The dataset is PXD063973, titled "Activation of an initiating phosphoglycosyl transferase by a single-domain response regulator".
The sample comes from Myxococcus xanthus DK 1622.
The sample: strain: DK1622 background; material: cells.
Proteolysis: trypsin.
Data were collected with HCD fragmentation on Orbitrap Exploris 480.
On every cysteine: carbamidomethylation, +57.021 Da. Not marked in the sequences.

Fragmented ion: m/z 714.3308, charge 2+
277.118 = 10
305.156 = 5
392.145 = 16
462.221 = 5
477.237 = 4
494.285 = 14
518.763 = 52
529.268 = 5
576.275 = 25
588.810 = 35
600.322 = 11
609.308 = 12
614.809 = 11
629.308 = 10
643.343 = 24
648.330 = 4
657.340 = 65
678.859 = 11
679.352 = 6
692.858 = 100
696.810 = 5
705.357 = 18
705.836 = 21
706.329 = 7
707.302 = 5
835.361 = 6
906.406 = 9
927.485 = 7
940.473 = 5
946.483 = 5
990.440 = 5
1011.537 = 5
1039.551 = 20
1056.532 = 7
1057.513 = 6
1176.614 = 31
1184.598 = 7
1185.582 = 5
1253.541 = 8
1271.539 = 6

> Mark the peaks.
y3 +YRR = 494.29 | y4 +D = 609.31 | y7²⁺ +AQD = 462.22 | y8²⁺ +L = 518.76 | b2 +FE = 277.12 | b3 +D = 392.15 | b10 = 1253.54 | y5-H2O = 706.33 | y5-NH3 = 707.30 | y6-NH3 = 835.36 | y7-NH3 = 906.41

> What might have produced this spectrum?
FEDLAQDDYRR 99%

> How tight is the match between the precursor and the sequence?
Calc. m/z 714.3311, error -0.5 ppm.

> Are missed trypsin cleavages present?
missed=1; after R10.